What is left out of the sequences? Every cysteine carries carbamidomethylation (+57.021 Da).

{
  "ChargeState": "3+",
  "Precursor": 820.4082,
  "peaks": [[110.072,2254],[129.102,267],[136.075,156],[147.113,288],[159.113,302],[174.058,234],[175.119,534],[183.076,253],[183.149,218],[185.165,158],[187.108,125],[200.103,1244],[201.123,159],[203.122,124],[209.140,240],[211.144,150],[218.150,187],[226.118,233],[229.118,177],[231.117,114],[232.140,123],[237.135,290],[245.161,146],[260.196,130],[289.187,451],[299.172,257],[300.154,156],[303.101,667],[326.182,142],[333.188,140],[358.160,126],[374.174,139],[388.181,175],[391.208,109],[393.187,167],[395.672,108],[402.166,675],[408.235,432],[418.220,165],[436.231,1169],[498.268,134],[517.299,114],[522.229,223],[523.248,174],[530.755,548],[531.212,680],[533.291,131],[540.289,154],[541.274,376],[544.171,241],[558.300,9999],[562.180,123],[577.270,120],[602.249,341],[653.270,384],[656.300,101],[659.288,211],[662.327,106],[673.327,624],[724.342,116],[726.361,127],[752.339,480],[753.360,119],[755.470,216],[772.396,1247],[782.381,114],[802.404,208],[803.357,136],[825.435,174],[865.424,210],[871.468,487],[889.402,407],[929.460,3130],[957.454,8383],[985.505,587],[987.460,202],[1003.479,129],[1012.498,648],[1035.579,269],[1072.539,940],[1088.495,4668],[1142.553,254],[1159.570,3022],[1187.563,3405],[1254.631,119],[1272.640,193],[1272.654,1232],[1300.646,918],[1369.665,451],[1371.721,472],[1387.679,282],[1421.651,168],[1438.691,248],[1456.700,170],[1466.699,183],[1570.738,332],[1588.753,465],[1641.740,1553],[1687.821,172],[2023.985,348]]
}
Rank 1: AQVHPETGHMVISSNVVDPQTGR (99%)
PTMs: none
Elemental formula: C103H167N33O35S
Mass error: +0.2 ppm
Bond coverage: 17 of 22
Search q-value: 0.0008
Measured neutral mass: 2458.203 Da
Stretches of unproven order: A1-Q2, P5-E6, T7-H9, P19-Q20
Marked peaks: y1 at 175.119, y2 at 232.140, y3 at 333.188, y5 at 558.300, y6 at 673.327, y7 at 772.396, y8 at 871.468, y9 at 985.505, y10 at 1072.539, y11 at 1159.570, y12 at 1272.654, y13 at 1371.721, y19 at 2023.985, y19++ at 1012.498, b2 at 200.103, b3 at 299.172, b4 at 436.231, b6 at 662.327, b9 at 957.454, b10 at 1088.495, b11 at 1187.563, b12 at 1300.646, b13 at 1387.679, b15 at 1588.753, b16 at 1687.821, y5-H2O at 540.289, y5-NH3 at 541.274, y6-NH3 at 656.300, y11-NH3 at 1142.553, b2-NH3 at 183.076, b4-H2O at 418.220, b13-H2O at 1369.665, b14-H2O at 1456.700, b15-H2O at 1570.738, a4 at 408.235, a9 at 929.460, internal-IS at 201.123, internal-MV-CO at 203.122, internal-VH-CO at 209.140, internal-PQ at 226.118, internal-MV at 231.117, internal-VH at 237.135, internal-SSNV at 388.181, internal-PETGH at 522.229, internal-PETGHM at 653.270, imm. H at 110.072

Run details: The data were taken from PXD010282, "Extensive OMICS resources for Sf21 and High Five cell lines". The study covers Spodoptera frugiperda and Trichoplusia ni. Sample conditions: strain: Sf21; material: cells; extract: tryptic peptides, high pH reversed-phase prefractionated; method: MaxQuant Andromeda peak list, HCD FTMS. Protease: trypsin. Charge deconvolution was applied to those fragments whose charge was readable.